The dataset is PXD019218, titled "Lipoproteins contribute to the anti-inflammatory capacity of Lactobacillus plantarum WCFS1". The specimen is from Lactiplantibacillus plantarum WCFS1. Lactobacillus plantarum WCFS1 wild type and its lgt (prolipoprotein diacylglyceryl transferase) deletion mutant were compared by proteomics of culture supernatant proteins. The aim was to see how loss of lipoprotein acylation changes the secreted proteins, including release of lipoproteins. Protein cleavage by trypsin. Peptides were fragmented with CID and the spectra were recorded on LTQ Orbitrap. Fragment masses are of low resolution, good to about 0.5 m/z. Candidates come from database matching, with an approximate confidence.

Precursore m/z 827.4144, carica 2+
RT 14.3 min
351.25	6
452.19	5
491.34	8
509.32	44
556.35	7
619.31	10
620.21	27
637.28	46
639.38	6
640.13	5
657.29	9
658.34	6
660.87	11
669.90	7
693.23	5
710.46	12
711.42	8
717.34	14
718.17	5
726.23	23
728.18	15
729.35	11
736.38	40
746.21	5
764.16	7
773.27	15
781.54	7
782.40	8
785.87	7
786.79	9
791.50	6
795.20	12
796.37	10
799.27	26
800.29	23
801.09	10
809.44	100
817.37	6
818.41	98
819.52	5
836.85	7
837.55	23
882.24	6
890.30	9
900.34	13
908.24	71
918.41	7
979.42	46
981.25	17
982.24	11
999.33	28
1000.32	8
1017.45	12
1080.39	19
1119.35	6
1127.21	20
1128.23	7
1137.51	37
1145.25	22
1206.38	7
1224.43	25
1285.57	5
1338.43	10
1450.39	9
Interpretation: TTLNSGTAATVQGTM[Oxidation]GK (99%)
Modified residues: oxidation on M15; Formula: C66H116N20O27S; Theoretical neutral mass: 1652.8039 Da; Precursor error: +6.2 ppm; Backbone bonds with an ion: 14 of 16; Protein: Extracellular protein (lp_2809, F9URS2); Residues: 112-128; Protein's organism: Lactiplantibacillus plantarum; Residues the ladder does not order: G16-K17
Peak assignments: y3 at 351.25, y4 at 452.19, y5 at 509.32, b6-H2O at 556.35, y6-H2O at 619.31, y6-NH3 at 620.21, y6 at 637.28, b7-H2O at 657.29, y14-H2O^2 at 660.87, y14^2 at 669.90, y15^2 at 726.23, b8-H2O at 728.18, y7 at 736.38, b8 at 746.21, b9-H2O at 799.27, b9 at 817.37, precursor-H2O^2 at 818.41, y8 at 837.55, y9-H2O or a10 at 890.30, b10-H2O at 900.34, y9 at 908.24, b10 at 918.41, y10 at 979.42, b11-H2O at 999.33, b11-H2O iso1 at 1000.32, b11 at 1017.45, y11 at 1080.39, y12-H2O at 1119.35, y12 at 1137.51, y13-H2O at 1206.38, y13 at 1224.43, b14-H2O at 1285.57, y14 at 1338.43, b15 at 1450.39